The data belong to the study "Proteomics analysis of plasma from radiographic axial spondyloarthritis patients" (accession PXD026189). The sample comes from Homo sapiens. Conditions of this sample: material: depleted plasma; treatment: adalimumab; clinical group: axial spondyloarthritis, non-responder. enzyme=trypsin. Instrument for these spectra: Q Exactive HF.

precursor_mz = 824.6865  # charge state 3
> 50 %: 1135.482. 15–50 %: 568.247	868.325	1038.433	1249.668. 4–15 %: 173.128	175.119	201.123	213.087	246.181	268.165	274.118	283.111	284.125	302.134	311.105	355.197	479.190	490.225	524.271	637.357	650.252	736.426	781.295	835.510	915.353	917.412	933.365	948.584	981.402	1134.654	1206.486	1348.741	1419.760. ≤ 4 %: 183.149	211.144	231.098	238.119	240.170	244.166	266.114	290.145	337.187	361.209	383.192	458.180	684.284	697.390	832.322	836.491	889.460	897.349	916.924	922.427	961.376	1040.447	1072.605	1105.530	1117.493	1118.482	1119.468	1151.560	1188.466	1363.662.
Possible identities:
- M(+15.99)YSVN(+0.98)GYTFGSLPGLSMC(+57.02)AEDR (prob. 0.95)
Chemical formula: C105H158N26O37S3
Matched intensity: 61%
Cleavages seen: 11 of 21
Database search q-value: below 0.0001
Source protein: Ceruloplasmin (CP, P00450)
Location: 259-280
Protein's organism: Homo sapiens
Measured neutral mass: 2471.038 Da
Peak identities:
173.128,int. SL-CO
175.119,y1
183.149,int. LP-CO
201.123,int. SL
211.144,int. LP
268.165,int. LPG
283.111,a2
284.125,int. SVN(+0.98)-H2O
290.145,y2
302.134,int. SVN(+0.98)
311.105,b2
355.197,int. GSLP
479.190,b4-H2O
490.225,y4
568.247,y10 2+
650.252,y5
781.295,y6
832.322,b7
868.325,y7
915.353,b8-H2O
933.365,b8
1038.433,y9
1135.482,y10
1206.486,b11-H2O